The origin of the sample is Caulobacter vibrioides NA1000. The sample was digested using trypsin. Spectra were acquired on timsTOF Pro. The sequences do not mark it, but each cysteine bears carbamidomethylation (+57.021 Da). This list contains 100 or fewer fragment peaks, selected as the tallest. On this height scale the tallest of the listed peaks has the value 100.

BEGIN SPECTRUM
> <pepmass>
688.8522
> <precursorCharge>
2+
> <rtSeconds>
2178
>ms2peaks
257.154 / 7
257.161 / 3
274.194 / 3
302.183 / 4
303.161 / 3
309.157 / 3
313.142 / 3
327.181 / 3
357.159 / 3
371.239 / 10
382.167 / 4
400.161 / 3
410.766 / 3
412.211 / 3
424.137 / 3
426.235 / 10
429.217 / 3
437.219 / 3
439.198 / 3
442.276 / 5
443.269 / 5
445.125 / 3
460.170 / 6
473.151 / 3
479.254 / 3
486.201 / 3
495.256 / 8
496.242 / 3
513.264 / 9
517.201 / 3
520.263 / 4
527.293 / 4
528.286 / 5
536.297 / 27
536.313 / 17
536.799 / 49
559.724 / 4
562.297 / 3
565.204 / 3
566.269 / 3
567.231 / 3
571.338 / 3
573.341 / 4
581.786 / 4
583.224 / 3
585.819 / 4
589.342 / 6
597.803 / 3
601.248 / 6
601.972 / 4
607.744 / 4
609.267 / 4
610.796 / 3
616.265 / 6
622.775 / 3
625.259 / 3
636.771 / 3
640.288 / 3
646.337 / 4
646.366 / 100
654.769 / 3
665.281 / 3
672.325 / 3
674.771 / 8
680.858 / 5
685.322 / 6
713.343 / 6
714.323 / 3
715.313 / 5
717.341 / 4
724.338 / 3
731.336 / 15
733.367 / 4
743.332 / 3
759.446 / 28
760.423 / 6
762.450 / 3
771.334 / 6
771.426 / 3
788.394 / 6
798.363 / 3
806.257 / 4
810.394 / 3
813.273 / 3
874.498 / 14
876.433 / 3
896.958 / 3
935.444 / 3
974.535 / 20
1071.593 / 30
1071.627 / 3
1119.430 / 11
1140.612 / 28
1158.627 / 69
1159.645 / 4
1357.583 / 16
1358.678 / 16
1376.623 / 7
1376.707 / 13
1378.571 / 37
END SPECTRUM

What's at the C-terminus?
R, that is, arginine.

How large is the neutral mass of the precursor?
Taking the proton mass 1.00728 off the m/z and then multiplying by 2 gives 1375.690 Da.

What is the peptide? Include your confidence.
{"SMSPTNIGFAPVR": 0.99}

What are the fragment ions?
- y(3), 371.24
- y(4), 442.28
- y(5), 589.34
- y(6), 646.37
- y(7), 759.45
- y(9), 974.54
- y(10), 1071.59
- y(10)²⁺, 536.30
- y(11), 1158.63
- b(7), 731.34
- y(2)-NH3, 257.16
- y(9)-NH3²⁺, 479.25
- y(10)-H2O²⁺, 527.29
- y(11)-H2O, 1140.61
- b(5)-H2O, 486.20
- b(8)-NH3, 771.33
- int. PTNI, 426.24

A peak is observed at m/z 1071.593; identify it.
The ion y(10) accounts for m/z 1071.593: the last 10 residues (PTNIGFAPVR), charge 1+.

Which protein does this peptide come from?
TonB dependent receptor (CCNA_03615, A0A0H3CDK2), residues 473 to 485.

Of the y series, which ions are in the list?
y3, y4, y5, y6, y7, y9, y10 and y11.